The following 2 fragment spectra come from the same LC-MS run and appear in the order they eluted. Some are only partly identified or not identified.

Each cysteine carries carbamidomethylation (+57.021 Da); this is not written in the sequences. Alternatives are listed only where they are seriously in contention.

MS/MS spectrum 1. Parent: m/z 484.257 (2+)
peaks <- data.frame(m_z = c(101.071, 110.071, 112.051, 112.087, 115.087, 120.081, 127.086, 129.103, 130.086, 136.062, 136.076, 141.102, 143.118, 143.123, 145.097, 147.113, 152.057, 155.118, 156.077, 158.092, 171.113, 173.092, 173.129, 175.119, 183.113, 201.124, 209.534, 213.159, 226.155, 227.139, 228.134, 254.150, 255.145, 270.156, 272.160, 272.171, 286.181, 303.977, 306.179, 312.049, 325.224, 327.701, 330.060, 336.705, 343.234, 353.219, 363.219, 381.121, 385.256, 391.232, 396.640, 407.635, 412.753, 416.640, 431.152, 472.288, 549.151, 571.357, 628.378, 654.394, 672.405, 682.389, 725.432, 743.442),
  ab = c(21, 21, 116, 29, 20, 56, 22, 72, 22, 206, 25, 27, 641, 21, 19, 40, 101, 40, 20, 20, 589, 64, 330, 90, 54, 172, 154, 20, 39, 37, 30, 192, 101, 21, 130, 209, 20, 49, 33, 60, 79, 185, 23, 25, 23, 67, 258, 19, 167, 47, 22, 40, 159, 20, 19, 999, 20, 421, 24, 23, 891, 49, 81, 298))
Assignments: none
Rank 1: no peptide assigned
Precursor neutral mass: 966.499 Da

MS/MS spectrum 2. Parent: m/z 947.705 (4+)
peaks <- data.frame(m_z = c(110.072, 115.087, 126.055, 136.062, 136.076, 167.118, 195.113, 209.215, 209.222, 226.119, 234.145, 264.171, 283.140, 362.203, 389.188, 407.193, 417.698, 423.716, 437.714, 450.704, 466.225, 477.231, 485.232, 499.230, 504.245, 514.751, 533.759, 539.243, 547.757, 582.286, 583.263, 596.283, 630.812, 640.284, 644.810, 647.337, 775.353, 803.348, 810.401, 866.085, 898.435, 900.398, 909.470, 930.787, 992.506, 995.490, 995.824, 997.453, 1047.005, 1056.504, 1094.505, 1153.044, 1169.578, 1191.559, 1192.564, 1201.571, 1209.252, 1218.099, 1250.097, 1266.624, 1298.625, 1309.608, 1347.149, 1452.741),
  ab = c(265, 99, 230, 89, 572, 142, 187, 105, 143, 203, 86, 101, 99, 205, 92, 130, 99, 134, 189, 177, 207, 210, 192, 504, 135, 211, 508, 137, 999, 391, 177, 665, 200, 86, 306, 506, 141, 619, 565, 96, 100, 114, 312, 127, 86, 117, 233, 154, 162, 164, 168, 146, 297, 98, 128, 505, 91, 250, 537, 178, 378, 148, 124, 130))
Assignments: none
Rank 1: no peptide assigned
Precursor neutral mass: 3786.791 Da

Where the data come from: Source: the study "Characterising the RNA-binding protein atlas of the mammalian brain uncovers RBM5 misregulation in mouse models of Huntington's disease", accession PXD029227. Species: Mus musculus. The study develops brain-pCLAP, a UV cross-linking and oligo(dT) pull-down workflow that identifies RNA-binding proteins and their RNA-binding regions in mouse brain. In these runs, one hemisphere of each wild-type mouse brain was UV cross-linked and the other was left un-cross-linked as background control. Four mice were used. The sample: material: brain hemisphere dissociated cells; genotype: wild type (R6/2 littermate); treatment: UV cross-linked (254 nm); extract: oligo(dT) pull-down of RNA-bound peptides; method: Q Exactive HF, C18 nanoLC, DDA. Digestion was done with trypsin. Fragmentation technique: HCD.